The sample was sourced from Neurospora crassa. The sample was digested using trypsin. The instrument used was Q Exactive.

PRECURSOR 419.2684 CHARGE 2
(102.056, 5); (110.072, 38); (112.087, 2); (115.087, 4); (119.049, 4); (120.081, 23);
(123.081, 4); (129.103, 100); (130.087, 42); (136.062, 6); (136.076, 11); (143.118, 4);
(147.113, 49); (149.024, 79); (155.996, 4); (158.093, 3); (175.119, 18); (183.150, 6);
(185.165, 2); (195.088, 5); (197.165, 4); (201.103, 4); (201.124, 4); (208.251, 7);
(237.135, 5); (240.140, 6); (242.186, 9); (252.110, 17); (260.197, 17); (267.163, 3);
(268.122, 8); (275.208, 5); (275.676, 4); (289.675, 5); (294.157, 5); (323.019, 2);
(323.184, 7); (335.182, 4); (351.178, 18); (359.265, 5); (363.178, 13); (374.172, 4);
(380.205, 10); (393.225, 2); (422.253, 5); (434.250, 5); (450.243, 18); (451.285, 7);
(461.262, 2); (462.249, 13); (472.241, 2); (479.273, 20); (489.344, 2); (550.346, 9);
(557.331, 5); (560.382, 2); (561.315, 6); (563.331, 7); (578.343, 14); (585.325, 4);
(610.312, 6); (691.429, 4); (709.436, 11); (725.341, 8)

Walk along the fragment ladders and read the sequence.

Precursor: m/z 419.2684; charge: 2+; neutral mass: 836.522 Da.

y series, read from the C-terminus, beginning at water plus a proton (19.018):
y1 147.113: +128.095 = K
y2 260.197: +113.084 = L/I
y3 359.265: +99.068 = V
y ion 709.436: +350.171 = a gap of unknown composition
Last y -> MH+ (whole peptide): 128.09 = K

b ions in order from the N-terminus, measured from a proton (1.007):
b ion 380.205: +379.198 = a gap of unknown composition
b ion 479.273: +99.068 = V
b ion 578.343: +99.070 = V
b ion 691.429: +113.086 = L/I
What is left from the last b ion to MH+ less water: 128.09 = K

b 380.205 plus y 709.436 differs from the neutral mass plus two protons by 251.10 = a gap, perhaps H + N

Together the steps give K(251.10 Da)VVLK, with each open stretch written as its mass. Each L may be isoleucine.

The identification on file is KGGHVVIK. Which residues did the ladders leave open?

The gap of 251.10 is GGH, calculated 251.102.
Calculated mass 836.523 Da; observed 836.522 Da.

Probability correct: 99%
Assignments: 110.072 (imm H) | 129.103 (y1-H2O) | 130.087 (y1-NH3) | 147.113 (y1) | 240.140 (b5++) | 242.186 (y2-H2O) | 252.110 (internal GGH) | 260.197 (y2) | 289.675 (b6++) | 294.157 (internal GHV) | 351.178 (internal GGHV) | 359.265 (y3) | 363.178 (b4-NH3) | 380.205 (b4) | 393.225 (internal GHVV) | 461.262 (b5-H2O) | 462.249 (b5-NH3) | 479.273 (b5) | 550.346 (a6) | 561.315 (b6-NH3) | 578.343 (b6) | 691.429 (b7) | 709.436 (y7)